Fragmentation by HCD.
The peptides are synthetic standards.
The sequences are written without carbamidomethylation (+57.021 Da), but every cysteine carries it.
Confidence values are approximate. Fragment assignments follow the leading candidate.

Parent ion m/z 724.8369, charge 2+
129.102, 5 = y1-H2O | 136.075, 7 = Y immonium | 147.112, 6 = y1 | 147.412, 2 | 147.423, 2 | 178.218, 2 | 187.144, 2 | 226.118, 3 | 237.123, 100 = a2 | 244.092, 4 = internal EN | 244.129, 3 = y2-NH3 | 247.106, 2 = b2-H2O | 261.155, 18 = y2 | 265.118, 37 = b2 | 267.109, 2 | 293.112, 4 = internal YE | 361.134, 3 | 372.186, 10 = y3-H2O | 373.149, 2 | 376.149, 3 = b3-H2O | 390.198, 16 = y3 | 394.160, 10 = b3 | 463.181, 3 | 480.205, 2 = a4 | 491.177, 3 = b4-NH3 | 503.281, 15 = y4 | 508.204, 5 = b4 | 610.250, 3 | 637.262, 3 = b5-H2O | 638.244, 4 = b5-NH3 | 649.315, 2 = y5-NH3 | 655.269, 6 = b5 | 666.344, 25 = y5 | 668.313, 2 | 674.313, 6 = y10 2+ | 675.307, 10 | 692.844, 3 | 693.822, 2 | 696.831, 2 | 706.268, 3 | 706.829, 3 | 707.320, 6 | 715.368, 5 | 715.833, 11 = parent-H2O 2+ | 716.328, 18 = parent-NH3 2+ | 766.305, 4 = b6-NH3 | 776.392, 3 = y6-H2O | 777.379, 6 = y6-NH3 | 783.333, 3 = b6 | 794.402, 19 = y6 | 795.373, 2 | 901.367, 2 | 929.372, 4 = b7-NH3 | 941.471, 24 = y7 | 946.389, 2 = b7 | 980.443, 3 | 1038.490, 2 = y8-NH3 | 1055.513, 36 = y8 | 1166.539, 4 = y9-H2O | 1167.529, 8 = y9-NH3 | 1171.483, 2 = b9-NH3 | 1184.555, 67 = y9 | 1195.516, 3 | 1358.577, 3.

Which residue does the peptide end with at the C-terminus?
Residue: lysine (K).

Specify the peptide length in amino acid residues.
Length: 11 residues.

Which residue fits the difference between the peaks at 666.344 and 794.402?
The separation is 128.058, consistent with glutamine (Q) at residue mass 128.059.

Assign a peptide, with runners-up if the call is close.
TYENFQYLENK - 99%